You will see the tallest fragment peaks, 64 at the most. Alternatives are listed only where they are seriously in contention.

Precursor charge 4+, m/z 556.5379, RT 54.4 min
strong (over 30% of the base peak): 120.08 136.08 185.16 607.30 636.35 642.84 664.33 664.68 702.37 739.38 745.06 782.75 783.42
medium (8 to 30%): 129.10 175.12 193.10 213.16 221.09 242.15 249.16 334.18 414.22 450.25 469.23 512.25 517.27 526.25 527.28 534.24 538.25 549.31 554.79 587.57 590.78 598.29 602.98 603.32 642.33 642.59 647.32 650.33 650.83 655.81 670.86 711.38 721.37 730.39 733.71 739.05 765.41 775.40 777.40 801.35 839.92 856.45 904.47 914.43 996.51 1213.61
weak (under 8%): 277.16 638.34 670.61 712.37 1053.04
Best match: YLHLAREDTNNLFSVQFR, high, 99%
Precursor error: -0.3 ppm
Intensity explained: 41%
Protein's organism: Homo sapiens
Order taken from the database: Y1-L2, L4-N10, Q16-F17
Fragment matches:
120.08 → Imm-F
136.08 → Imm-Y
175.12 → y1
249.16 → a2
277.16 → b2
334.18 → internal FSV
414.22 → b3
450.25 → y3
549.31 → y4
598.29 → b10-18^2
607.30 → b10^2
636.35 → y5
655.81 → b11-17^2
664.33 → b11^2
765.41 → y6-18
783.42 → y6
839.92 → y14-18^2
1213.61 → b10

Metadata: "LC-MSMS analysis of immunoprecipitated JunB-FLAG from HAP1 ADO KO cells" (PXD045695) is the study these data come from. Sample species: Homo sapiens. Protein cleavage by trypsin. The instrument in this experiment was Orbitrap Eclipse; ions were fragmented by HCD.